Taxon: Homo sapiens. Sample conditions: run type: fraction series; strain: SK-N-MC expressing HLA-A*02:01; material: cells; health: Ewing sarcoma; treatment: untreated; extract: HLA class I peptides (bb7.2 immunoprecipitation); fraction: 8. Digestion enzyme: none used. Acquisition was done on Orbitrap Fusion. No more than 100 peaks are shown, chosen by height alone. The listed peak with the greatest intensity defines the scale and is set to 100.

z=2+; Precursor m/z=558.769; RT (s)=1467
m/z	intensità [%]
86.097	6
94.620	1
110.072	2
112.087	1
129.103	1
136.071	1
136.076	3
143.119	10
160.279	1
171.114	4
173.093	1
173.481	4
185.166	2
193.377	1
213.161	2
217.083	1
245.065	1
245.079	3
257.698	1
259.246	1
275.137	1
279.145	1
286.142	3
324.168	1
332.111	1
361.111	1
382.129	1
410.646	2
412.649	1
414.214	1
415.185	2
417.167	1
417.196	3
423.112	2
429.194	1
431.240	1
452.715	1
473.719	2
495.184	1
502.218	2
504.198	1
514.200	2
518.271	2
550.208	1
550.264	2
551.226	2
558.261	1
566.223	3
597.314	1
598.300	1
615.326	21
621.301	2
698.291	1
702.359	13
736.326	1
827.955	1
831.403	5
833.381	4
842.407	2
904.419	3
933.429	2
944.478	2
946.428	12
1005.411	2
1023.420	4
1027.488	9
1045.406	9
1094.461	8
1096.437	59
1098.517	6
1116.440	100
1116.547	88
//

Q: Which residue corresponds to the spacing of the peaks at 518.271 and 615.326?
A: The distance between the peaks is 97.055, which fits the residue mass of proline (P), 97.053.

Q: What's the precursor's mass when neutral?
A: 1115.523 Da, the result of (m/z minus 1.00728) times 2.

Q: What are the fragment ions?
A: y3 (275.137), y4 (431.240), y5 (518.271), y6 (615.326), y7 (702.359), y8 (831.403), y9 (946.428), y9^2 (473.719), b2 (171.114), b3 (286.142), b4 (415.185), b5 (502.218), b8 (842.407), b10 (1027.488), y4-NH3 (414.214), y6-H2O (597.314), y6-NH3 (598.300), a2 (143.119), prec-NH3^2 (550.264), internal-DES (332.111), imm(L/I) (86.097), imm(R-NH3) (112.087)

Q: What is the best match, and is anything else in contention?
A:
1) GLDESPSRNAA	near certain